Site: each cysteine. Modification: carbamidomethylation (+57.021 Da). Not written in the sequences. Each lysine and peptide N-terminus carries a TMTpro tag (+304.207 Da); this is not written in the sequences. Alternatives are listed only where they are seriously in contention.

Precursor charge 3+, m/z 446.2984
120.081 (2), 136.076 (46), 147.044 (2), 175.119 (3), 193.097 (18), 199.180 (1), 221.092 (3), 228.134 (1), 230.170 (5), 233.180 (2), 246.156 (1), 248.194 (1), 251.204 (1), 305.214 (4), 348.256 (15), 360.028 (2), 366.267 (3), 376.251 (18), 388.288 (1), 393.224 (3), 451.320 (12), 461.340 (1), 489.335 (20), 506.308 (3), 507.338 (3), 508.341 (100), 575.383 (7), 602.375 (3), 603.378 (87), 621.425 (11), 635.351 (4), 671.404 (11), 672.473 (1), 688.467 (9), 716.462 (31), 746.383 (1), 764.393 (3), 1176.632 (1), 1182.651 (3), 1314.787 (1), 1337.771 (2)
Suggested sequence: ALNLIGK, probability 0.99
Formula: C49[13C]14H111N11[15N]4O15; Theoretical neutral mass: 1335.8735 Da; Precursor error: -0.1 ppm; Explained intensity: 71%; Cleavages seen: 6 of 6; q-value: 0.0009; Taxon: Rattus norvegicus; Measured neutral mass: 1335.873 Da
Fragment assignments: y1 = 451.320 | y2 = 508.341 | y3 = 621.425 | b1 = 376.251 | b2 = 489.335 | b3 = 603.378 | b4 = 716.462 | a1 = 348.256 | a2 = 461.340 | a3 = 575.383 | a4 = 688.467 | internal-LN = 228.134 | whole tag = 305.214

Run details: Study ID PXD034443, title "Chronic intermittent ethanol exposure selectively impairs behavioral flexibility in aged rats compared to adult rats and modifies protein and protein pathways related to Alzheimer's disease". Species of origin: Rattus norvegicus. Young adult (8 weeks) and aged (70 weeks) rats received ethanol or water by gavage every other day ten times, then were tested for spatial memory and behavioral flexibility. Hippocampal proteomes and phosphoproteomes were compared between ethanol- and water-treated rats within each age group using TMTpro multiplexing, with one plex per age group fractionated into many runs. The peptides come from proteins digested with trypsin. The instrument used was Q Exactive HF.